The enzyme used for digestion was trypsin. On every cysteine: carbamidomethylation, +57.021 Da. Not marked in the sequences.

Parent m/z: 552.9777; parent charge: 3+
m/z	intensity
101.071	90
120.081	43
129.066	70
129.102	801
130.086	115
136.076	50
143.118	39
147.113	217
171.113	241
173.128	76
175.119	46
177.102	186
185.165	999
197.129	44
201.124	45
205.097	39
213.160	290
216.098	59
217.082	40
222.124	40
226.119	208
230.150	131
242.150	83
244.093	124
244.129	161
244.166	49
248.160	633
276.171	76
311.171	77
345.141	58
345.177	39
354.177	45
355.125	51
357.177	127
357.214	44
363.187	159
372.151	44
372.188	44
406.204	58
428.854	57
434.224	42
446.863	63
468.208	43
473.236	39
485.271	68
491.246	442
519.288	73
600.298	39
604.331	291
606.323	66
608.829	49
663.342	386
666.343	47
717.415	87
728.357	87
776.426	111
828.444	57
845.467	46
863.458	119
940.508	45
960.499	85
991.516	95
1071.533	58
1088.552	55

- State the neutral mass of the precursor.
  1655.911 Da [(m/z − 1.00728) × 3].

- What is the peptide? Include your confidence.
  IVIDKQDQIIGADTK [high, 99%]

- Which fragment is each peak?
    101.071 Q immonium
  129.066 int. GA
  129.102 y1-H2O
  130.086 y1-NH3
  143.118 int. IG-CO
  147.113 y1
  171.113 int. IG
  185.165 a2
  213.160 b2
  216.098 int. QD-CO
  217.082 int. DT
  230.150 y2-H2O
  242.150 int. QI
  244.093 int. QD
  244.129 int. DK
  248.160 y2
  345.141 int. GADT
  345.177 y3-H2O
  357.177 int. DQI
  357.214 int. IDK
  363.187 y3
  372.151 int. QDQ
  372.188 int. DKQ
  434.224 y4
  473.236 y5-H2O
  485.271 int. IDKQ
  491.246 y5
  604.331 y6
  608.829 y11^2
  666.343 y12^2
  717.415 y7
  828.444 y8-NH3
  845.467 y8
  940.508 b8
  960.499 y9
  1071.533 y10-NH3
  1088.552 y10

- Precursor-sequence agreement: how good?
  The deviation from the calculated m/z of 552.9771 is +1.1 ppm.

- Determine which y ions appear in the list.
  y1, y2, y3, y4, y5, y6, y7, y8, y9, y10, y11 and y12.